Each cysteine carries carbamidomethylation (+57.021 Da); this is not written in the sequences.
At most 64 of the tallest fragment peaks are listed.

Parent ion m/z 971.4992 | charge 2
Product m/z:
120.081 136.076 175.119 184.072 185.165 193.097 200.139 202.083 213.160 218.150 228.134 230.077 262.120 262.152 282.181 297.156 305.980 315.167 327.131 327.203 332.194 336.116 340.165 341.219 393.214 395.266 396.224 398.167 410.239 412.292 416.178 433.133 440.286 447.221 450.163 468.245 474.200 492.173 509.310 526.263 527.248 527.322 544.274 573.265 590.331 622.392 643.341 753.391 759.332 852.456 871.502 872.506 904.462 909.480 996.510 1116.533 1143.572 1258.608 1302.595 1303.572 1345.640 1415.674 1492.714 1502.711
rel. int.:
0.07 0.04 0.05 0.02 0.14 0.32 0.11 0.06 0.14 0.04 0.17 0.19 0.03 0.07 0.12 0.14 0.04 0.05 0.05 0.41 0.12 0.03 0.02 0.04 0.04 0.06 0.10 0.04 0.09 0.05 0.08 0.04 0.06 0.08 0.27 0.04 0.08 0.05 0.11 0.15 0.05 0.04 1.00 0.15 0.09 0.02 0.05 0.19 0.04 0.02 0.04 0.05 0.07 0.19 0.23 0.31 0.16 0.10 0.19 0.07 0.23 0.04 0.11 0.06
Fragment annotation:
- 120.081: imm. F
- 185.165: a2
- 200.139: y2-H2O
- 202.083: int(N(deam)N-CO)
- 213.160: b2
- 218.150: y2
- 228.134: int(IN)
- 230.077: int(N(deam)N)
- 262.120: int(FN)
- 315.167: y3-NH3
- 327.131: int(PN(deam)N)
- 327.203: b3
- 332.194: y3
- 341.219: int(INL)
- 398.167: int(PN(deam)NA)
- 412.292: a4
- 440.286: b4
- 447.221: y4
- 474.200: int(PDFN)
- 509.310: b5-H2O
- 527.248: y5-NH3
- 527.322: b5
- 544.274: y5
- 573.265: int(PDFNV)
- 622.392: b6-H2O
- 643.341: y6
- 904.462: y8
- 1116.533: y10
- 1302.595: y12
- 1415.674: y13
- 1502.711: y14
Plausible peptides:
- VINLSIGEPDFNVPN(deam)NAK	95%
- VINLSIGEPDFNVPNN(deam)AK	5%
Localization is not certain.
Chemical formula: C86H136N22O29
Monoisotopic mass: 1940.9844 Da
Precursor mass error: -0.3 ppm
Share of listed intensity explained: 55%
Bonds covered: 12 of 17
Protein: Aminotransferase (aspC, Q18CJ7)
Location: 31-48
Species: Clostridioides difficile
Precursor neutral mass: 1940.984 Da

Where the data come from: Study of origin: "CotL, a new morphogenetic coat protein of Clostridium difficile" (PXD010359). Material from Clostridioides difficile 630 was analysed. The sample: strain: 630; material: spores; extract: total spore proteins, urea 8 M. Cleavage enzyme: trypsin. Note that the data were acquired on Q Exactive HF with HCD fragmentation.